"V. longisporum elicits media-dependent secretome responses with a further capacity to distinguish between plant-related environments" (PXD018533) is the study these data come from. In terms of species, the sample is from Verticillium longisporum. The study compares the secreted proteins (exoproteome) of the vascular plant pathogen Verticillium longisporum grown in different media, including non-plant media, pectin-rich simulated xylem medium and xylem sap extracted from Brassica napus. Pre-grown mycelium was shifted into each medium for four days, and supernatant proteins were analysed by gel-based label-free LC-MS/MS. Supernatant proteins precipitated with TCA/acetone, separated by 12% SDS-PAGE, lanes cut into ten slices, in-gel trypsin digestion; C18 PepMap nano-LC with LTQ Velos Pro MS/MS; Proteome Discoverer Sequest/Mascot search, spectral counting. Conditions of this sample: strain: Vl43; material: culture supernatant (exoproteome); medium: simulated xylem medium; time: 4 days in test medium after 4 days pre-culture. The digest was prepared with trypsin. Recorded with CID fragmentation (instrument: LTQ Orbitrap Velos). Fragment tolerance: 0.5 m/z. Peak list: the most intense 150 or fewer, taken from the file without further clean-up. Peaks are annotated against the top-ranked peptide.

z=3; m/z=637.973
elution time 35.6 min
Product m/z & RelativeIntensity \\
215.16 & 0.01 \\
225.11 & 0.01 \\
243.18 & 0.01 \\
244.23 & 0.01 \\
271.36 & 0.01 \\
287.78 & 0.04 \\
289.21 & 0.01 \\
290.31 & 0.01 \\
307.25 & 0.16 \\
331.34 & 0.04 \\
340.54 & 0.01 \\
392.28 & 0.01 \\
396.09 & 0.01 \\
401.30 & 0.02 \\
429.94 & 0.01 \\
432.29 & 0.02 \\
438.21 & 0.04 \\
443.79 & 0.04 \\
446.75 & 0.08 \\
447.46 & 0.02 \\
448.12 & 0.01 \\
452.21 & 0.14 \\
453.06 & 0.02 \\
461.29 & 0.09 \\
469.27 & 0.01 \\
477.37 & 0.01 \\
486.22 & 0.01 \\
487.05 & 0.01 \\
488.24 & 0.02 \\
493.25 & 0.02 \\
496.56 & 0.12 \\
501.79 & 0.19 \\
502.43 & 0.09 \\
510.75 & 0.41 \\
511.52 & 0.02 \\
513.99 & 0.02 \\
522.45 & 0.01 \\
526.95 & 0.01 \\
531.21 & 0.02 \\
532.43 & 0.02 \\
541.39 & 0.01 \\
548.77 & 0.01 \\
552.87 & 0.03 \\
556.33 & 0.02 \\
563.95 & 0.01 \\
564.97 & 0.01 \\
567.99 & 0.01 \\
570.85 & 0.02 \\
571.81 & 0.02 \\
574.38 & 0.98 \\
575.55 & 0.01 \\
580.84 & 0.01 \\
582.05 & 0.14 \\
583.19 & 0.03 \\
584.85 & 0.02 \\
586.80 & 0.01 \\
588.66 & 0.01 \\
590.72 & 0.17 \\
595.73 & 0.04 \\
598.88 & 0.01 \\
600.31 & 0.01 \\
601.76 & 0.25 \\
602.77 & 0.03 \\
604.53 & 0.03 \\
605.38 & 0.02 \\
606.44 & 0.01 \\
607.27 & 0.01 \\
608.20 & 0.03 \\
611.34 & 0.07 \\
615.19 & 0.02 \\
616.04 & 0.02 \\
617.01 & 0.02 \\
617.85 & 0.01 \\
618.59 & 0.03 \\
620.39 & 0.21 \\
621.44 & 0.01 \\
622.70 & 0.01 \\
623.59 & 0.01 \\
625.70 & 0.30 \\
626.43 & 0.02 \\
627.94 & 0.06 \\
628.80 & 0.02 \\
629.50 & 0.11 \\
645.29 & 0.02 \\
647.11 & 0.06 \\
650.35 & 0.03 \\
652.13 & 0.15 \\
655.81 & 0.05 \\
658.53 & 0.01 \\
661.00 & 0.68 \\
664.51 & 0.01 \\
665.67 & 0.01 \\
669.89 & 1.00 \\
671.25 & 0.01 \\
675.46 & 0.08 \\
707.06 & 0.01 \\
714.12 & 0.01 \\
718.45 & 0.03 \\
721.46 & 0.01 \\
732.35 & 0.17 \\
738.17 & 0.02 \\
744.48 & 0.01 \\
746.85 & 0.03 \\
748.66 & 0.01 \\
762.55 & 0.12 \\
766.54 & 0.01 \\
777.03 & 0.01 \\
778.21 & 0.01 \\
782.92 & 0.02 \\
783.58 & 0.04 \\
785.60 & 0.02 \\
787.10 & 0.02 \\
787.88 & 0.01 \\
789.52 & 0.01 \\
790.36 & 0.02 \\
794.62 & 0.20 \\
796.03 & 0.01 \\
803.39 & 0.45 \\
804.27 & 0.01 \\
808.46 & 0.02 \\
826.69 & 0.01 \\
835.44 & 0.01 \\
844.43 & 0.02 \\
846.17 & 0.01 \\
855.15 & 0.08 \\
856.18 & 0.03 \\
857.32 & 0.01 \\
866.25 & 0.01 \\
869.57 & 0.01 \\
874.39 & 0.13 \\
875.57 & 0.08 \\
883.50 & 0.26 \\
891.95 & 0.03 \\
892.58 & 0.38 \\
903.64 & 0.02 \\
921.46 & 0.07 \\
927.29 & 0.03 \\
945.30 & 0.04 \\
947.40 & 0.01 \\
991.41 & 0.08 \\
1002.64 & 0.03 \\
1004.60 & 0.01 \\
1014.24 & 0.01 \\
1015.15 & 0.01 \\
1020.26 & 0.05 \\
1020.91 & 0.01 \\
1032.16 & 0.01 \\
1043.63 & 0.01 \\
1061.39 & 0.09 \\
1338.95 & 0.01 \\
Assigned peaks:
307.25: y2 +C[Carbamidomethyl]K
574.38: y5 +PGL
287.78: y5²⁺
732.35: y7 +SA
892.58: y8 +C[Carbamidomethyl]
446.75: y8²⁺
991.41: y9 +V
496.56: y9²⁺
552.87: y10²⁺ +L
844.43: y16²⁺
650.35: b6
808.46: b8 +GT
921.46: b9 +L
461.29: b9²⁺
510.75: b10²⁺ +V
590.72: b11²⁺ +C[Carbamidomethyl]
669.89: b13²⁺ +SA
718.45: b14²⁺ +P
746.85: b15²⁺ +G
803.39: b16²⁺ +L
883.50: b17²⁺ +C[Carbamidomethyl]
556.33: y5-H2O
790.36: b8-H2O
452.21: b9-H2O²⁺
1002.64: b10-H2O
501.79: b10-H2O²⁺
582.05: b11-H2O²⁺
625.70: b12-H2O²⁺
661.00: b13-H2O²⁺
794.62: b16-H2O²⁺
874.39: y8-H2O or b17-H2O²⁺
575.55: y5 13C
Assignment: SHDPNVGTLVC[Carbamidomethyl]SAPGLC[Carbamidomethyl]K
Match confidence: 99%
PTMs: carbamidomethylation on C11 and carbamidomethylation on C17
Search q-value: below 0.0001
Stretches of unproven order: S1-H2, D3-V6, G7-T8, S12-A13